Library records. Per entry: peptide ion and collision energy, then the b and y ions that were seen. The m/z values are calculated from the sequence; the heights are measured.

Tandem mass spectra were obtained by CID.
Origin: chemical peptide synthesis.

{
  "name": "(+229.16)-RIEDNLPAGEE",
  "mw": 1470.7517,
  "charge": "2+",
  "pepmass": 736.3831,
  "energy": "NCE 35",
  "data": [[334.124, 2, "y3"], [386.271, 4, "b1"], [405.162, 2, "y4"], [429.238, 7, "b5 2+"], [485.780, 11, "b6 2+"], [499.355, 2, "b2"], [502.214, 76, "y5"], [534.306, 14, "b7 2+"], [569.825, 29, "b8 2+"], [598.335, 20, "b9 2+"], [615.298, 8, "y6"], [628.398, 11, "b3"], [662.857, 100, "b10 2+"], [743.425, 44, "b4"], [857.468, 14, "b5"], [970.552, 62, "b6"], [1138.642, 6, "b8"], [1195.663, 4, "b9"], [1324.706, 1, "b10"]]
}

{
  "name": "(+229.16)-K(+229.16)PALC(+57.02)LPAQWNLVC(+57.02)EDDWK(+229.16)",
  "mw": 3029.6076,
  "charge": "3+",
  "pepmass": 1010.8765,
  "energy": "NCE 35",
  "data": [[376.276, 8, "y1"], [378.263, 2, "b3 2+"], [434.805, 3, "b4 2+"], [514.820, 19, "b5 2+"], [562.355, 27, "y2"], [571.362, 20, "b6 2+"], [587.428, 18, "b1"], [619.888, 4, "b7 2+"], [655.407, 8, "b8 2+"], [677.382, 12, "y3"], [704.342, 1, "y9 2+"], [719.436, 50, "b9 2+"], [755.518, 3, "b3"], [792.409, 15, "y4"], [797.382, 2, "y10 2+"], [812.476, 24, "b10 2+"], [861.411, 5, "y11 2+"], [868.602, 8, "b4"], [869.497, 68, "b11 2+"], [921.452, 15, "y5"], [926.039, 100, "b12 2+"], [945.456, 22, "y13 2+"], [975.574, 68, "b13 2+"], [1028.633, 8, "b5"], [1055.589, 11, "b14 2+"], [1081.482, 61, "y6"], [1082.014, 28, "y15 2+"], [1120.110, 12, "b15 2+"], [1141.717, 39, "b6"], [1177.624, 13, "b16 2+"], [1180.551, 41, "y7"], [1222.601, 5, "y18 2+"], [1235.137, 28, "b17 2+"], [1293.635, 14, "y8"], [1309.807, 8, "b8"], [1328.177, 12, "b18 2+"], [1407.678, 18, "y9"], [1437.865, 13, "b9"], [1593.757, 9, "y10"], [1623.945, 3, "b10"], [1721.815, 1, "y11"], [1737.987, 1, "b11"], [1792.853, 1, "y12"], [1889.905, 4, "y13"]]
}

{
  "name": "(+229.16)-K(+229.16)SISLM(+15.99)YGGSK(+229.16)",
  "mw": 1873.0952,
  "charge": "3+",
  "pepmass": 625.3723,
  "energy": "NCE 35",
  "data": [[294.218, 3, "b1 2+"], [337.734, 10, "b2 2+"], [370.711, 3, "y5 2+"], [376.276, 17, "y1"], [394.276, 25, "b3 2+"], [437.792, 42, "b4 2+"], [444.228, 3, "y6 2+"], [463.308, 13, "y2"], [494.334, 76, "b5 2+"], [500.770, 1, "y7 2+"], [520.329, 31, "y3"], [544.286, 3, "y8 2+"], [567.852, 100, "b6 2+"], [577.351, 72, "y4"], [587.428, 7, "b1"], [600.828, 3, "y9 2+"], [644.344, 1, "y10 2+"], [649.383, 25, "b7 2+"], [674.460, 13, "b2"], [677.894, 16, "b8 2+"], [706.405, 8, "b9 2+"], [740.414, 66, "y5"], [749.921, 7, "b10 2+"], [787.544, 6, "b3"], [874.576, 7, "b4"], [887.449, 9, "y6"], [987.660, 7, "b5"], [1000.534, 3, "y7"], [1087.566, 5, "y8"], [1134.696, 3, "b6"]]
}

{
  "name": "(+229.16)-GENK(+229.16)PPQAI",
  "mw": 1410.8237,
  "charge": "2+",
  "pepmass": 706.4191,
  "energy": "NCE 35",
  "data": [[287.192, 2, "b1"], [416.234, 11, "b2"], [428.250, 3, "y4"], [444.271, 13, "b4 2+"], [492.798, 8, "b5 2+"], [525.303, 45, "y5"], [530.277, 7, "b3"], [541.324, 2, "b6 2+"], [605.353, 100, "b7 2+"], [640.872, 83, "b8 2+"], [882.561, 6, "y6"], [887.535, 41, "b4"], [984.588, 2, "b5"], [996.604, 10, "y7"], [1125.646, 3, "y8"]]
}

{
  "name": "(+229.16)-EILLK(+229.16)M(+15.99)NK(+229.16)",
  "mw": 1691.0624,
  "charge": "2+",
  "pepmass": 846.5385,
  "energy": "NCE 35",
  "data": [[359.213, 36, "b1"], [376.276, 30, "y1"], [472.297, 40, "b2"], [490.319, 22, "y2"], [528.365, 3, "b5 2+"], [554.352, 10, "y5 2+"], [585.381, 45, "b3"], [601.883, 6, "b6 2+"], [610.894, 16, "y6 2+"], [637.354, 24, "y3"], [658.904, 17, "b7 2+"], [667.436, 100, "y7 2+"], [698.465, 51, "b4"], [994.612, 51, "y4"], [1055.723, 63, "b5"], [1107.696, 46, "y5"], [1202.758, 9, "b6"], [1220.780, 35, "y6"], [1316.801, 25, "b7"], [1333.864, 23, "y7"]]
}

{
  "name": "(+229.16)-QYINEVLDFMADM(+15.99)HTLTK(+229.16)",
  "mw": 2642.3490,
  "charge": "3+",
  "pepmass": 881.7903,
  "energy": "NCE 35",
  "data": [[358.229, 15, "b1"], [376.276, 54, "y1"], [414.761, 15, "y5 2+"], [477.323, 54, "y2"], [488.278, 38, "y6 2+"], [521.292, 15, "b2"], [581.310, 8, "y8 2+"], [590.407, 62, "y3"], [634.376, 31, "b3"], [646.831, 8, "y9 2+"], [691.455, 100, "y4"], [720.365, 38, "y10 2+"], [748.419, 31, "b4"], [828.514, 54, "y5"], [834.420, 15, "y12 2+"], [975.549, 15, "y6"], [976.530, 62, "b6"], [1005.497, 23, "y15 2+"], [1027.482, 46, "b15 2+"], [1062.039, 15, "y16 2+"], [1084.024, 15, "b16 2+"], [1089.614, 31, "b7"], [1090.576, 23, "y7"], [1134.547, 15, "b17 2+"], [1143.571, 15, "y17 2+"], [1161.614, 15, "y8"], [1204.641, 85, "b8"], [1292.654, 8, "y9"], [1351.710, 23, "b9"], [1482.750, 15, "b10"], [1553.787, 8, "b11"], [1554.749, 15, "y11"], [1668.814, 31, "b12"]]
}

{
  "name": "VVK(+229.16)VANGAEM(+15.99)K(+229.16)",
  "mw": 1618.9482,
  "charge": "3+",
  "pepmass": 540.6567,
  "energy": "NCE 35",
  "data": [[199.144, 1, "b2"], [262.159, 6, "y2 2+"], [278.705, 4, "b3 2+"], [326.681, 10, "y3 2+"], [328.239, 3, "b4 2+"], [362.199, 6, "y4 2+"], [363.757, 7, "b5 2+"], [376.276, 31, "y1"], [390.710, 8, "y5 2+"], [420.779, 5, "b6 2+"], [447.731, 20, "y6 2+"], [449.290, 7, "b7 2+"], [483.250, 13, "y7 2+"], [484.808, 16, "b8 2+"], [523.311, 100, "y2"], [532.784, 44, "y8 2+"], [549.329, 3, "b9 2+"], [556.402, 17, "b3"], [622.847, 11, "b10 2+"], [652.354, 35, "y3"], [655.470, 7, "b4"], [711.413, 9, "y9 2+"], [723.391, 9, "y4"], [726.508, 12, "b5"], [760.947, 1, "y10 2+"], [780.412, 10, "y5"], [840.550, 5, "b6"], [894.455, 13, "y6"], [897.572, 1, "b7"], [965.492, 3, "y7"], [968.609, 3, "b8"]]
}

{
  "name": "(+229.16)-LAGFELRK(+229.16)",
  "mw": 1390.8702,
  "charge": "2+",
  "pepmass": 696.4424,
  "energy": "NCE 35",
  "data": [[343.254, 38, "b1"], [376.276, 61, "y1"], [414.291, 23, "b2"], [461.290, 2, "y5 2+"], [471.313, 12, "b3"], [489.800, 4, "y6 2+"], [508.808, 8, "b7 2+"], [525.319, 8, "y7 2+"], [532.377, 5, "y2"], [618.381, 50, "b4"], [645.461, 100, "y3"], [747.424, 86, "b5"], [774.503, 9, "y4"], [860.508, 12, "b6"], [921.572, 8, "y5"], [978.593, 33, "y6"], [1016.609, 38, "b7"], [1049.630, 62, "y7"]]
}

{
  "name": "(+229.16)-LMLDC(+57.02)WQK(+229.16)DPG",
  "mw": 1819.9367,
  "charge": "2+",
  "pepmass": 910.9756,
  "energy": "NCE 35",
  "data": [[343.254, 2, "b1"], [474.295, 3, "b2"], [587.379, 2, "b3"], [645.377, 1, "y4"], [702.406, 10, "b4"], [767.420, 7, "b8 2+"], [773.435, 1, "y5"], [824.933, 100, "b9 2+"], [862.436, 2, "b5"], [873.460, 1, "b10 2+"], [1119.545, 6, "y7"], [1176.574, 2, "b7"], [1234.572, 2, "y8"], [1347.656, 1, "y9"], [1478.697, 3, "y10"]]
}

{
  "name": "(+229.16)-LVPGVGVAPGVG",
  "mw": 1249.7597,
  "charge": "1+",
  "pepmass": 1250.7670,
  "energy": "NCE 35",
  "data": [[400.219, 2, "y5"], [442.323, 26, "b2"], [596.397, 6, "b4"], [655.377, 1, "y8"], [695.465, 17, "b5"], [752.487, 20, "b6"], [809.452, 57, "y10"], [851.555, 48, "b7"], [908.520, 8, "y11"], [922.592, 100, "b8"], [1019.645, 1, "b9"], [1076.667, 8, "b10"], [1175.735, 40, "b11"]]
}